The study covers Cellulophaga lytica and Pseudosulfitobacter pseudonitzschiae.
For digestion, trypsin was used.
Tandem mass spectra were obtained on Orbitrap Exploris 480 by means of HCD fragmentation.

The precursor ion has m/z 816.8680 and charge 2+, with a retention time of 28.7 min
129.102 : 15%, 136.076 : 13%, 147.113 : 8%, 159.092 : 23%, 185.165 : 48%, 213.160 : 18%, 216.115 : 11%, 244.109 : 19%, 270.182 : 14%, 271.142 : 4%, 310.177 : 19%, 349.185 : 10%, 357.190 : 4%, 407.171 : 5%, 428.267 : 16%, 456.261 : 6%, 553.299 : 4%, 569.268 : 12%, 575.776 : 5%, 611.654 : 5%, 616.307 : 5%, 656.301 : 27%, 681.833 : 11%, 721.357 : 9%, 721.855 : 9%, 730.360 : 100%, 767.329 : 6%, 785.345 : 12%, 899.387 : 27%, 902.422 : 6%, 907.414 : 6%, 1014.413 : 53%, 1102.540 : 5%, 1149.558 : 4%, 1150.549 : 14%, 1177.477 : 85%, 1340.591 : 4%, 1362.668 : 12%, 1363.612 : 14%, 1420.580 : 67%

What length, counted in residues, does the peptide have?
14 residues.

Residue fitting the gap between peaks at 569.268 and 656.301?
A gap of 87.033 fits serine (S), residue mass 87.032.

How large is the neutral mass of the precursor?
By the relation M = (m/z − 1.00728) × 2, M is 1631.721 Da.

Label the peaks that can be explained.
349.185: y3 +SSR
569.268: y5 +GY
656.301: y6 +S
785.345: y7 +E
899.387: y8 +N
1014.413: y9 +D
1177.477: y10 +Y
1420.580: y12 +GW
767.329: y13++ +I
213.160: b2 +VI
270.182: b3 +G
456.261: b4 +W
185.165: a2
428.267: a4
216.115: int. GW-CO
244.109: int. GW
357.190: int. IGW
407.171: int. GWY
136.076: immonium Y
159.092: immonium W

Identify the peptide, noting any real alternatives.
VIGWYDNESGYSSR, secure, 99%